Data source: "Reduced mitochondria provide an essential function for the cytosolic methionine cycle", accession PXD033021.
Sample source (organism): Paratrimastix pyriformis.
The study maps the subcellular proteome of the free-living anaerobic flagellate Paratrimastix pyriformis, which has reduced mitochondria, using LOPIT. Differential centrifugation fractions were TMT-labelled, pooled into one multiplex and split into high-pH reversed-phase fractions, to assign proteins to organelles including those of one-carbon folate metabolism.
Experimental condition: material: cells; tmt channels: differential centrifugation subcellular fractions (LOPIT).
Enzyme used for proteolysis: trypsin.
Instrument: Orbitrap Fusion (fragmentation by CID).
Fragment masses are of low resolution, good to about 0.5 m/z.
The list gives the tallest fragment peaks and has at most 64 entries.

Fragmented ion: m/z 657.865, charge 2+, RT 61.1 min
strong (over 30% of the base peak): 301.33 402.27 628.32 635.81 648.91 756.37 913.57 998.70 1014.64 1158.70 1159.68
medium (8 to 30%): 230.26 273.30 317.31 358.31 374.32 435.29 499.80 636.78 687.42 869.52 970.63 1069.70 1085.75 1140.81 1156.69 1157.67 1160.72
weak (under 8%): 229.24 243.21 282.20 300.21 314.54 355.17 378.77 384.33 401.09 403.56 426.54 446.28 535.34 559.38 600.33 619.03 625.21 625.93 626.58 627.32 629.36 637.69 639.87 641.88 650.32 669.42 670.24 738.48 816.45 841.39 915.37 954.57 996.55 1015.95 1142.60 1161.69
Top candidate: (+229.16)-ATPEQLEAAR - very strong, 99%
Molecular formula: C53[13C]4H96N15[15N]O19; Calculated mass: 1313.7142 Da; Intensity explained: 62%; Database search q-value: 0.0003; From protein: D-alanine--D-alanine ligase (PAPYR_10366, A0ABQ8U680); Observed mass: 1313.715 Da; Order taken from the database: none
Annotation: y2-NH3 = 229.24 | a1 = 273.30 | y3-NH3 = 300.21 | b1 = 301.33 | y3 = 317.31 | a2 = 374.32 | b2-H2O = 384.33 | b2 = 402.27 | y4 = 446.28 | y5 = 559.38 | a4 = 600.33 | b4 = 628.32 | b4+i = 629.36 | parent-H2O(2+) = 648.91 | y6-H2O = 669.42 | y6 = 687.42 | b5-H2O = 738.48 | b5 = 756.37 | y7 = 816.45 | b6 = 869.52 | y8 = 913.57 | a7 = 970.63 | y9-H2O = 996.55 | b7 = 998.70 | y9 = 1014.64 | b8 = 1069.70 | b9 = 1140.81